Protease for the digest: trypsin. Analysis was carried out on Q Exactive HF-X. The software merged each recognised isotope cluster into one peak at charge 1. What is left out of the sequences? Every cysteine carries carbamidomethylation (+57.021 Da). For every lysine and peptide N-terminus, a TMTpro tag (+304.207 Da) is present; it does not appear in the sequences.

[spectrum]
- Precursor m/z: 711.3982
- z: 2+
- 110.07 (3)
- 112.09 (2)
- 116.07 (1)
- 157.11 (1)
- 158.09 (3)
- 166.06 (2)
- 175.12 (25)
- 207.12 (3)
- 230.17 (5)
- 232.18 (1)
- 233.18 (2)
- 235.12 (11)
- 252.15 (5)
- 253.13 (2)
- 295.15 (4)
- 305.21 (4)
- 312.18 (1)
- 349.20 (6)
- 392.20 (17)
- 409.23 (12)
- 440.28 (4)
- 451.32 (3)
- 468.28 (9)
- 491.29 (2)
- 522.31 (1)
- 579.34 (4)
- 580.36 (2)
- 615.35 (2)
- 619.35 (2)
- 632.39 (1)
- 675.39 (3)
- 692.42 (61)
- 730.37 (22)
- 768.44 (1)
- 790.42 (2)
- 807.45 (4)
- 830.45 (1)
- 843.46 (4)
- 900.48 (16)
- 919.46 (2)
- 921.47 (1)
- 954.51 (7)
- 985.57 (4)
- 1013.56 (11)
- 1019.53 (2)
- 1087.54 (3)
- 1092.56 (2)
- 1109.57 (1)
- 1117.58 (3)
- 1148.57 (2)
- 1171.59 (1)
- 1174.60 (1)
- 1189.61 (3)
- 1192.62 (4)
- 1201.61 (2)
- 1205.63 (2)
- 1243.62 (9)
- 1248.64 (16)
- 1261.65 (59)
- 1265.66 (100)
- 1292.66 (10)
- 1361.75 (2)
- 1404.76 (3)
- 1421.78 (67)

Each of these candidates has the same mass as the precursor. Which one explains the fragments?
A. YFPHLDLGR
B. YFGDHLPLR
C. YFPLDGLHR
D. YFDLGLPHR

D, i.e. YFDLGLPHR.

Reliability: near certain, 99%
Matched peaks: 1421.78 (precursor); 692.42 (y6); 175.12 (y1); 730.37 (b3); 392.20 (y3-17); 900.48 (b5); 409.23 (y3); 1013.56 (b6); 468.28 (b1); 954.51 (y8); 985.57 (a6); 305.21 (cleaved tag); 579.34 (y5); 295.15 (y2-17); 440.28 (a1); 807.45 (y7); 843.46 (b4); 675.39 (y6-17); 158.09 (y1-17); 110.07 (Imm-H); 615.35 (b2); 790.42 (y7-17); 112.09 (Imm-R-17); 522.31 (y4); 157.11 (y1-18); 312.18 (y2)